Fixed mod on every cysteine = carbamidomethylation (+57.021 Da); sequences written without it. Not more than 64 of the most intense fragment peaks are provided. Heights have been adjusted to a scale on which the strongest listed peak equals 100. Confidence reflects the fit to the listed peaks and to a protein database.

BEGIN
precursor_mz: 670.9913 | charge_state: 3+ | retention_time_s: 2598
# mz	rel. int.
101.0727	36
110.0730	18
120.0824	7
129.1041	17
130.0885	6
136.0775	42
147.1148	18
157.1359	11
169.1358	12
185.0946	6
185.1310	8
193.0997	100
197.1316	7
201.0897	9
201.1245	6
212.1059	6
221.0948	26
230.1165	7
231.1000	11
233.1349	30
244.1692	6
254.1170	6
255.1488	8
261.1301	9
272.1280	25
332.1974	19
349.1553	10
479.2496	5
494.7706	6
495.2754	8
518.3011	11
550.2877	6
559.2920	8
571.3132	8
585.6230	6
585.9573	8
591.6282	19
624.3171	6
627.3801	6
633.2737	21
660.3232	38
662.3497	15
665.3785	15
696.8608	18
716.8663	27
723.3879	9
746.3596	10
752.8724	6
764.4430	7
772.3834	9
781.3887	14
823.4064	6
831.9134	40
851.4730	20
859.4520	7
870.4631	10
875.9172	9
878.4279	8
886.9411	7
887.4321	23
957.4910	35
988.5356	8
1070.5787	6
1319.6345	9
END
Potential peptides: {"GYQTEISDEHSVFSVGQK": 0.99}
Formula: C87H131N23O32
Theoretical neutral mass: 2009.9330 Da
Error: +9.4 ppm
Bond coverage: 12 of 17
Measured neutral mass: 2009.952 Da
Fragment annotation:
mz,ion
101.0727,immonium Q
110.0730,immonium H
120.0824,immonium F
129.1041,y1-H2O
130.0885,y1-NH3
136.0775,immonium Y
147.1148,y1
193.0997,a2
201.1245,internal IS
212.1059,internal QT-H2O
221.0948,b2
230.1165,internal QT
231.1000,internal TE
332.1974,y3
349.1553,b3
494.7706,y9++
518.3011,y5
550.2877,y10-H2O++
559.2920,y10++
660.3232,y12++
716.8663,y13++
764.4430,y7
772.3834,y14-H2O++
781.3887,y14++
823.4064,y15-NH3++
831.9134,y15++
851.4730,y8
886.9411,y16-H2O++
887.4321,y16-NH3++
988.5356,y9
1319.6345,y12

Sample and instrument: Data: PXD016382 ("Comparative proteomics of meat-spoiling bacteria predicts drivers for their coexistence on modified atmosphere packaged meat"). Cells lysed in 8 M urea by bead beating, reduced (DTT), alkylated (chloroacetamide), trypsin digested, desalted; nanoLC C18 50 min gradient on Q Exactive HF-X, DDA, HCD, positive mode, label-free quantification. Experimental condition: material: bacterial cells; medium: meat simulation medium; time: exponential growth phase. Proteins were proteolysed with trypsin. The instrument in this experiment was Q Exactive HF-X; ions were fragmented by HCD.